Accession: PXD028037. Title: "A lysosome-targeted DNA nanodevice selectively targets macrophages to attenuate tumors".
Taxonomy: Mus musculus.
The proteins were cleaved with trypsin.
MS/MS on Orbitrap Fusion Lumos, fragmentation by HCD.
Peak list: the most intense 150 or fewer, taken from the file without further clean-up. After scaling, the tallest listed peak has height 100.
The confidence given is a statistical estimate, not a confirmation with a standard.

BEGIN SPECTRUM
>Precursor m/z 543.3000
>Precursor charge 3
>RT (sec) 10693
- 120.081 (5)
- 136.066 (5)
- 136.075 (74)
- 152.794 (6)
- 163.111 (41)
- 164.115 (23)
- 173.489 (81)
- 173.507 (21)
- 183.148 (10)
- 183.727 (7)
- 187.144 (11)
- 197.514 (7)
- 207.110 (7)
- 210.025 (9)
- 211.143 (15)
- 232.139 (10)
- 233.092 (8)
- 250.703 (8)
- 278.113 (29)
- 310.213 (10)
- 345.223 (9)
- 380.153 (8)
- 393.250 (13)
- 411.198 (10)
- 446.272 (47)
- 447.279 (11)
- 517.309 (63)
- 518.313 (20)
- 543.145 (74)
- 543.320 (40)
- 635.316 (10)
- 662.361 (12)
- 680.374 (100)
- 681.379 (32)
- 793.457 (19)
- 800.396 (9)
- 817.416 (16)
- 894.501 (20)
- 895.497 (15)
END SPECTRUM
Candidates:
1. YNFPLVTLYATLGR	99%
Calculated monoisotopic mass: 1626.8770 Da; Precursor error: +0.7 ppm; Explained intensity: 58%; Protein: Long-chain-fatty-acid--CoA ligase 4 (Acsl4, Q9QUJ7); Position in protein: 173-186; Species: Mus musculus; Observed mass: 1626.878 Da
Peak identities: 680.37 y6, 136.08 immonium Y, 517.31 y5, 446.27 y4, 681.38 y6 M+1, 278.11 b2, 894.50 y8, 518.31 y5 M+1, 793.46 y7, 817.42 b7-H2O, 895.50 y8 M+1, 211.14 PL internal, 662.36 y6-H2O, 447.28 y4 M+1, 232.14 y2, 183.15 PL-CO internal, 310.21 PLV internal, 635.32 b5, 345.22 y3, 120.08 immonium F